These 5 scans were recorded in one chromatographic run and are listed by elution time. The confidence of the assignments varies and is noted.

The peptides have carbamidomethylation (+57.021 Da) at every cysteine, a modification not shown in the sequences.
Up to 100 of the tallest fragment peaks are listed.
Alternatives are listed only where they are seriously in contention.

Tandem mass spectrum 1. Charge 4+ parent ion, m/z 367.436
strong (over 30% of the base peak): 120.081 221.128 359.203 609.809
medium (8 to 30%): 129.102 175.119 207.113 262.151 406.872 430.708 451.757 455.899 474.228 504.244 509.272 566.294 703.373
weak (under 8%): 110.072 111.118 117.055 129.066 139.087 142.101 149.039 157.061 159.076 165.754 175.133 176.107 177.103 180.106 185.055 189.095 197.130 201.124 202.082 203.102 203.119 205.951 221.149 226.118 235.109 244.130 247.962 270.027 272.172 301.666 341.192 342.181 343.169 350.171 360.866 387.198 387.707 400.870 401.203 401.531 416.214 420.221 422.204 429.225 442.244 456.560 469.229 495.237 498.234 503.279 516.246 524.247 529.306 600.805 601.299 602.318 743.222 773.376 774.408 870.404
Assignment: TFSNDKATKDPSR
Probability: 99%
Calculated mass: 1465.7161 Da; Intensity explained: 70%; Bond coverage: 12 of 12; Order taken from the database: none
Fragment ions:
359.203 → y3
221.128 → a2
120.081 → immonium F
609.809 → y11^2
406.872 → y11^3
474.228 → y4
175.119 → y1
455.899 → y12^3
207.113 → internal FS-CO
703.373 → y6
566.294 → y10^2
262.151 → y2
451.757 → y8^2
509.272 → y9^2
602.318 → y5
180.106 → y3^2
235.109 → internal FS
387.707 → y7^2
202.082 → internal SN
416.214 → internal DKAT
244.130 → internal DK
601.299 → y11-NH3^2
600.805 → y11-H2O^2
341.192 → y3-H2O
301.666 → y5^2
342.181 → y3-NH3
774.408 → y7

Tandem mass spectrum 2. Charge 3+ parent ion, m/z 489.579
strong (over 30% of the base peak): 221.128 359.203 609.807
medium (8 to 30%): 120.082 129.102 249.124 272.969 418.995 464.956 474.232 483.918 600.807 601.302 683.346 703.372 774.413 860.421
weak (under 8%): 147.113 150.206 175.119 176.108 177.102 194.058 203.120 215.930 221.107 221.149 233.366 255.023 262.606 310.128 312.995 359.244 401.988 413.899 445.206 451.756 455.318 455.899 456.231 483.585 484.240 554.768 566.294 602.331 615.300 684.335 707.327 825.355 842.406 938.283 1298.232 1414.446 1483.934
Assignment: TFSNDKATKDPSR
Probability: 99%
Calculated mass: 1465.7161 Da; Intensity explained: 71%; Bond coverage: 10 of 12; Order taken from the database: N4-D5, P11-S12
Fragment ions:
221.128 → a2
609.807 → y11^2
359.203 → y3
601.302 → y11-NH3^2
249.124 → b2
120.082 → immonium F
600.807 → y11-H2O^2
703.372 → y6
774.413 → y7
474.232 → y4
683.346 → y12^2
451.756 → y8^2
175.119 → y1
483.585 → precursor-H2O^3
566.294 → y10^2
456.231 → y12^3 M+1
455.899 → y12^3
602.331 → y5
554.768 → b10^2
445.206 → internal SNDK

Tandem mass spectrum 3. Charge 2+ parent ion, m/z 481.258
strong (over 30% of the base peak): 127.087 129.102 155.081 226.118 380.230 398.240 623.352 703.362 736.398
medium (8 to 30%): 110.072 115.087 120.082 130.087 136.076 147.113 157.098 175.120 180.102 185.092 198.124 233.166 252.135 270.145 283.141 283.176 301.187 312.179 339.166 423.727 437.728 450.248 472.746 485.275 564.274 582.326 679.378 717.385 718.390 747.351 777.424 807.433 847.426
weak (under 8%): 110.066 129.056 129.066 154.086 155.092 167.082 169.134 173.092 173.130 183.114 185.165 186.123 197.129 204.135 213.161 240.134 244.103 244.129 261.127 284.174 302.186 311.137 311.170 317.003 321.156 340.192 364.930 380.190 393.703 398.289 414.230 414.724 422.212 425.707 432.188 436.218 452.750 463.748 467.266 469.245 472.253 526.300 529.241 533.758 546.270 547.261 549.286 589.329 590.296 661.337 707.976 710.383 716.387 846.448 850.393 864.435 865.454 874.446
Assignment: PQGPPSPPGK
Probability: 99%
Calculated mass: 960.5029 Da; Intensity explained: 61%; Bond coverage: 8 of 9; Order taken from the database: P1-Q2
Fragment ions:
736.398 → y8
398.240 → y4
226.118 → b2
155.081 → internal GP
129.102 → y1-H2O
127.087 → internal GP-CO
380.230 → y4-H2O
301.187 → y3
679.378 → y7
718.390 → y8-H2O
198.124 → a2
847.426 → y9-NH3
283.141 → b3
423.727 → y9-H2O^2
472.746 → precursor-NH3^2
564.274 → b6
582.326 → y6
339.166 → internal GPPS
157.098 → internal PS-CO
252.135 → internal GPP
185.092 → internal PS
147.113 → y1
485.275 → y5
130.087 → y1-NH3
283.176 → y3-H2O
546.270 → b6-H2O
472.253 → precursor-H2O^2
661.337 → b7
340.192 → y7^2
204.135 → y2
846.448 → y9-H2O
467.266 → y5-H2O
380.190 → b4
436.218 → internal PSPPG
186.123 → y2-H2O
167.082 → internal PS-H2O

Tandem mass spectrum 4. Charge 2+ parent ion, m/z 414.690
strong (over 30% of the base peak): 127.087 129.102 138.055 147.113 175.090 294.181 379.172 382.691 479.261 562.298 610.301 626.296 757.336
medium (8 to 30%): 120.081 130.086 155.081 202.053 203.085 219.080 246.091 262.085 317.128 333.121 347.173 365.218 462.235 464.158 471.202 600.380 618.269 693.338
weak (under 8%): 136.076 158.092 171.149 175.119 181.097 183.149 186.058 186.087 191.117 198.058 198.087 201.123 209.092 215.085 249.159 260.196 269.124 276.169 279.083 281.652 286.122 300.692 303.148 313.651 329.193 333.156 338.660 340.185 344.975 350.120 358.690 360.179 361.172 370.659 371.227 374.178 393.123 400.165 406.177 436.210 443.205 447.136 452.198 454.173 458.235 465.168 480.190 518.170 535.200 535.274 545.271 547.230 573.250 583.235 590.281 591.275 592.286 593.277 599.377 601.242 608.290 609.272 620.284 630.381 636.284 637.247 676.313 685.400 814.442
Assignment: AMM[+15.9949]NAFK
Probability: 65%
Competing matches: AM[+15.9949]MNAFK - 30%
Localization is not certain.
Fragment ions, taking the likeliest candidate:
626.296 → y5
175.090 → a2
562.298 → y5-CH4SO
382.691 → precursor-CH4SO^2
479.261 → y4
294.181 → y2
147.113 → y1
379.172 → y6^2
129.102 → y1-H2O
757.336 → y6
347.173 → y6-CH4SO^2
130.086 → y1-NH3
365.218 → y3
693.338 → y6-CH4SO
120.081 → immonium F
333.121 → internal M[+15.9949]NA
203.085 → b2
471.202 → b5-CH4SO
464.158 → b4
462.235 → y4-NH3
618.269 → b6-CH4SO
333.156 → internal NAF
535.200 → b5
400.165 → b4-CH4SO
480.190 → internal M[+15.9949]NAF
370.659 → y6-NH3^2
609.272 → y5-NH3
276.169 → y2-H2O
350.120 → b3
286.122 → b3-CH4SO
393.123 → internal MM[+15.9949]N
518.170 → b5-NH3
281.652 → y5-CH4SO^2
447.136 → b4-NH3
313.651 → y5^2
406.177 → precursor-NH3^2

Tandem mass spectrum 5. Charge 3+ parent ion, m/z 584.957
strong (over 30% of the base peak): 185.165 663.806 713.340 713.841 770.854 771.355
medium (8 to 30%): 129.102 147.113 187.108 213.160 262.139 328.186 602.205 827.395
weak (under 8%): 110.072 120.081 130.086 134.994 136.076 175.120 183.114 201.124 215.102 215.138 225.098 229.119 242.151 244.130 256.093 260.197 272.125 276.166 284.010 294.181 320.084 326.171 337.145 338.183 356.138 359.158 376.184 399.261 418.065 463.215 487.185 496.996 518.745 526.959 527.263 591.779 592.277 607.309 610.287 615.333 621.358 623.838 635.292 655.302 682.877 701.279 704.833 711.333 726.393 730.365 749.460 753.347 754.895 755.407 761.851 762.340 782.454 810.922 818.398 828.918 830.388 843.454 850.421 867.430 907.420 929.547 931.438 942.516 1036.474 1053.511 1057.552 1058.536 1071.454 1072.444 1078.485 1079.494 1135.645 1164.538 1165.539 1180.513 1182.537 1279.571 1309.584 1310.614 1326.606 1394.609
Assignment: VIDVGSEWRTFSNDK
Probability: 99%
Calculated mass: 1751.8479 Da; Intensity explained: 77%; Bond coverage: 14 of 14; Order taken from the database: none
Fragment ions:
771.355 → y13^2 M+1
770.854 → y13^2
185.165 → a2
663.806 → y11^2
713.841 → y12^2 M+1
713.340 → y12^2
187.108 → internal DV-CO
213.160 → b2
328.186 → b3
827.395 → y14^2
147.113 → y1
129.102 → y1-H2O
262.139 → y2
762.340 → y13-NH3^2
130.086 → y1-NH3
215.102 → internal DV
463.215 → y4
120.081 → immonium F
1326.606 → y11
1053.511 → y8
229.119 → internal ID
527.263 → y8^2
635.292 → y10^2
761.851 → y13-H2O^2
376.184 → y3
201.124 → internal ID-CO
867.430 → y7
1309.584 → y11-NH3
711.333 → y6
359.158 → y3-NH3
610.287 → y5
244.130 → y2-H2O
1164.538 → y9-H2O
272.125 → internal DVG
592.277 → y5-H2O
591.779 → y9^2
1036.474 → y8-NH3
818.398 → y14-H2O^2
704.833 → y12-NH3^2
518.745 → y8-NH3^2

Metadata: Sample origin: Homo sapiens. The digestion used trypsin. Fragmentation was carried out by HCD.